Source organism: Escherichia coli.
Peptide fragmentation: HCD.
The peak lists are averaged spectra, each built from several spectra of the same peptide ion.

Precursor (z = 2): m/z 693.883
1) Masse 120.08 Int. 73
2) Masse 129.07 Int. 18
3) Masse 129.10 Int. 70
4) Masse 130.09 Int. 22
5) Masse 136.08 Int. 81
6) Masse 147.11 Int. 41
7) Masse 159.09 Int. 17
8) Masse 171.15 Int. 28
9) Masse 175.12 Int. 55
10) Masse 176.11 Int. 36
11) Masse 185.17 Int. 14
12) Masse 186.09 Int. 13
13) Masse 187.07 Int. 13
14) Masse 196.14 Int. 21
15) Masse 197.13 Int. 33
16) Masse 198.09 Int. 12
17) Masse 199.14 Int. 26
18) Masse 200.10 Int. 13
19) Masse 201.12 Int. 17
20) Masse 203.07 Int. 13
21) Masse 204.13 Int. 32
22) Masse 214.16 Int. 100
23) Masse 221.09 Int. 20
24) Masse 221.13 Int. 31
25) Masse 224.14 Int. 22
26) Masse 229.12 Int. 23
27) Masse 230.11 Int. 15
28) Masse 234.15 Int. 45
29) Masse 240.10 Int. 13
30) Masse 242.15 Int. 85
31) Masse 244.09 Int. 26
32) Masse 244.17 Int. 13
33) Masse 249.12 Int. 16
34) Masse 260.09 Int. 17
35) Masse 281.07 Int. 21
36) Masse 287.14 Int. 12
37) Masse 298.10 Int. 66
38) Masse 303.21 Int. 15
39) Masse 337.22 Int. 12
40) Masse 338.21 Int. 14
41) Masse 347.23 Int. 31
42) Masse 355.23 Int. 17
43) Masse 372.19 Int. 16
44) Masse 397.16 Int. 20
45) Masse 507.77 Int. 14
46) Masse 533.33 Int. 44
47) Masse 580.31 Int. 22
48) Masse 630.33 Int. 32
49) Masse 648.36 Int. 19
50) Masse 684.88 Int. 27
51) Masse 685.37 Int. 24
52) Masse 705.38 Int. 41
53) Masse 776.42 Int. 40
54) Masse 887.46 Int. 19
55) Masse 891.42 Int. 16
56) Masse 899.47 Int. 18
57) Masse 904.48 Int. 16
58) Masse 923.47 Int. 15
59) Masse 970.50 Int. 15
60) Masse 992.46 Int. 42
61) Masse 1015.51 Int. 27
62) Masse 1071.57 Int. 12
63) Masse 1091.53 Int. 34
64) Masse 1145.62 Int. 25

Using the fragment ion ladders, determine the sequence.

In neutral form, the 2+ precursor at m/z 693.883 has a mass of 1385.751 Da.

y ladder as read from the C-terminus, with water plus a proton (19.018) as the base:
y1 147.11: +128.09 = K
y2 234.15: +87.04 = S
y3 347.23: +113.08 = L/I
y5 533.33: +186.10 = a gap that may be S + V (this step gives no order)
y6 648.36: +115.03 = maybe D
y7 705.38: +57.02 = G
y8 776.42: +71.04 = A
y9 904.48: +128.06 = Q
y11 1145.62: +241.14 = a gap that may be L/I + Q (this step gives no order)
Spacing between the final y ion and MH+: 241.14 = a gap that may be L/I + Q (this step gives no order)

b series, N-terminal end first, starting from the mass of a proton (1.007):
b2 242.15: +241.14 = a gap that may be L/I + Q (this step gives no order)
b3 355.23: +113.08 = L/I

Joining the ladders at b 355.23 and y 904.48: 128.06 = Q

Result: [241.14]LQQAG[115.03][186.10]LSK, incomplete where a mass is shown. Each L may be isoleucine.

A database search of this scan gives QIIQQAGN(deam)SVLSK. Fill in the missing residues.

241.14 Da is QI, whose residues add up to 241.143.
115.03 Da is N(deam), whose residues add up to 115.027.
186.10 Da is SV, whose residues add up to 186.100.
Whole peptide: calculated 1385.751 Da, measured 1385.751.

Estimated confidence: very high
Peak assignments: 147.11 is y1, 234.15 is y2, 347.23 is y3, 533.33 is y5, 648.36 is y6, 705.38 is y7, 776.42 is y8, 904.48 is y9, 1145.62 is y11, 242.15 is b2, 355.23 is b3, 129.10 is y1-18, 130.09 is y1-17, 887.46 is y9-17, 1015.51 is y10-17, 507.77 is y10-18^2, 224.14 is b2-18, 337.22 is b3-18, 338.21 is b3-17, 923.47 is b9-18, 214.16 is a2, 684.88 is p-18^2, 685.37 is p-17^2, 129.07 is AG internal, 200.10 is QA internal, 201.12 is LS internal, 203.07 is N(deam)S internal, 244.09 is AGN(deam) internal, 260.09 is GN(deam)S internal